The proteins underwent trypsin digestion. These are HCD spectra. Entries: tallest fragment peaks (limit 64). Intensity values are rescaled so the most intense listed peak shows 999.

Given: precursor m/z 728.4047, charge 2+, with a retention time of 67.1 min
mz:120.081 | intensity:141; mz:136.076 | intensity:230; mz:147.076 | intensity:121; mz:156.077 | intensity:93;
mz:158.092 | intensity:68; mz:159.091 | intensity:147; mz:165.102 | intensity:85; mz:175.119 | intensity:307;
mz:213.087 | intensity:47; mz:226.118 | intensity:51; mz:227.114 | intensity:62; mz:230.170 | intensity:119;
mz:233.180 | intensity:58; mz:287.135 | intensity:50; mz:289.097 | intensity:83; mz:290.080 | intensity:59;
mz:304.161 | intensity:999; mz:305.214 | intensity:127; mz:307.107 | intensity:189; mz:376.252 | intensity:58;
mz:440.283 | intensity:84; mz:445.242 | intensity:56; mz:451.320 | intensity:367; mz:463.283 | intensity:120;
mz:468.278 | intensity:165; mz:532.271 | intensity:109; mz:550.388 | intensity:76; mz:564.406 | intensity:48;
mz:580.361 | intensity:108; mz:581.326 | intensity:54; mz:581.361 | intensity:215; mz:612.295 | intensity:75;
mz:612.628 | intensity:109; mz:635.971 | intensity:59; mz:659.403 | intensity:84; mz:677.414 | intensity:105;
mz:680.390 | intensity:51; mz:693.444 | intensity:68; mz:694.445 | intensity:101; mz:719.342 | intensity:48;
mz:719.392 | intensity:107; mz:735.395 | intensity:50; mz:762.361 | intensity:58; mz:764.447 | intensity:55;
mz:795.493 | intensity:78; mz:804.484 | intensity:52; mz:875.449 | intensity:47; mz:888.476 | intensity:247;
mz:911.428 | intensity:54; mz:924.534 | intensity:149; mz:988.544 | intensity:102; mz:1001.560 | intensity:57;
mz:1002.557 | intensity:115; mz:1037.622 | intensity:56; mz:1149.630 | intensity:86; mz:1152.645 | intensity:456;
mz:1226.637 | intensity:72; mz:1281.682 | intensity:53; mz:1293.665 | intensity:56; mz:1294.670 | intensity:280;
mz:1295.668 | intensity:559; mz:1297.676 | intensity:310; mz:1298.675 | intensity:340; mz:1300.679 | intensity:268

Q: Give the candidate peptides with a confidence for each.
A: {"[TMTpro]-YIITELDER": 0.99}

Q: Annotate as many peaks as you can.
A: 175.119 = y_1 | 304.161 = y_2 | 532.271 = y_4 | 762.361 = y_6 | 875.449 = y_7 | 468.278 = b_1 | 581.361 = b_2 | 694.445 = b_3 | 795.493 = b_4 | 924.534 = b_5 | 1037.622 = b_6 | 1152.645 = b_7 | 1281.682 = b_8 | 158.092 = y_1-17 | 287.135 = y_2-17 | 440.283 = a_1 | 719.392 = p-18(2+) | 136.076 = Imm-Y | 305.214 = tag ion

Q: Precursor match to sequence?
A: Taking 728.4044 as the calculated m/z, the error equals +0.5 ppm.

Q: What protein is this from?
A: V-type proton ATPase subunit D (Atp6v1d, P57746), residues 186 to 194.

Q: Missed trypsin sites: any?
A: No.